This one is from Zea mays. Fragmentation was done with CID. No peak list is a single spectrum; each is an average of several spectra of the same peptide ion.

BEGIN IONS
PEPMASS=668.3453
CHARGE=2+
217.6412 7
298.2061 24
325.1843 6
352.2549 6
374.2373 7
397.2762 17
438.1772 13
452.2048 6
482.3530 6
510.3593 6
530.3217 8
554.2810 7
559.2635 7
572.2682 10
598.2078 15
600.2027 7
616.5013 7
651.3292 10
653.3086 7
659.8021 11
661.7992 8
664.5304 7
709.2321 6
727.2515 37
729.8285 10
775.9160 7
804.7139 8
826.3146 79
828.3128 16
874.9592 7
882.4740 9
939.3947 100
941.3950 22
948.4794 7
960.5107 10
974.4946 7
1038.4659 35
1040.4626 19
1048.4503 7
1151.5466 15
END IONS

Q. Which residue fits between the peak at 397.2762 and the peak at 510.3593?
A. Subtraction gives 113.0831, which matches the residue mass of leucine or isoleucine (L/I) (113.0841).

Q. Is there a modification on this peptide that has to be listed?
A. Yes, list carbamidomethylation on C8 and carbamidomethylation on C9.

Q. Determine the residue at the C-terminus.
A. It is lysine (K).

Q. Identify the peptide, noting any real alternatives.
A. ALLVIVEC[+57.0215]C[+57.0215]MK
Posterior probability: 0.99

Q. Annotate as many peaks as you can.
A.
y3	438.1772
y4	598.2078
y5	727.2515
y6	826.3146
y7	939.3947
y8	1038.4659
y9	1151.5466
b3	298.2061
b4	397.2762
b5	510.3593
y5-H2O	709.2321

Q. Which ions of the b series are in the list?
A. b3, b4 and b5.